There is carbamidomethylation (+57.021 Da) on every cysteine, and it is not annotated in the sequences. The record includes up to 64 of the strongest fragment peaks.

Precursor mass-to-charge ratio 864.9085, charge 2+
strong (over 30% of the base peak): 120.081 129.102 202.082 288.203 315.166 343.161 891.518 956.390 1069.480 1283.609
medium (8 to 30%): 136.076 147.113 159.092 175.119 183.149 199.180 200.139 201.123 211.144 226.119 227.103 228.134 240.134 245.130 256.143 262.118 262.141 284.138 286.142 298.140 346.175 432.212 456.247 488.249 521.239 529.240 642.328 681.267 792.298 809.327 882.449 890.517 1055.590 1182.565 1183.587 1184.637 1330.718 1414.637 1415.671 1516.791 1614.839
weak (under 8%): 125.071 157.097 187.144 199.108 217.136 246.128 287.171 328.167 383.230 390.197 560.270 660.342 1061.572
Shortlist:
#1 SNIMTLLFQCMQDK | 99%
Elemental formula: C73H121N19O23S3; Share of listed intensity explained: 53%; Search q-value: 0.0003; Source protein: Importin N-terminal domain-containing protein (NEMVEDRAFT_v1g243273, A7S6U9); Location: 662-675; Species: Nematostella vectensis; Observed mass: 1727.802 Da; Residues the ladder does not order: S1-N2
Ion assignments:
120.081,imm F
129.102,y1-18
147.113,y1
200.139,int. NI-28
202.082,b2
217.136,int. IM-28
228.134,int. NI
245.130,int. IM
262.141,y2
287.171,a3
298.140,b3-17
315.166,b3
390.197,y3
521.239,y4
529.240,b5-18
642.328,b6-18
660.342,b6
681.267,y5
792.298,y6-17
809.327,y6
956.390,y7
1069.480,y8
1182.565,y9
1283.609,y10
1414.637,y11

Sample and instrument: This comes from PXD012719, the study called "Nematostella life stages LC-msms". Sample from Nematostella vectensis. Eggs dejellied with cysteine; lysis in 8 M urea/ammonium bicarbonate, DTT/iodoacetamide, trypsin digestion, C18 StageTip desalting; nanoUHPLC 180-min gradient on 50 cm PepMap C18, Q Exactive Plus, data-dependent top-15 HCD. Protease for the digest: trypsin. Fragments with a clear isotope pattern were recalculated as singly charged ions.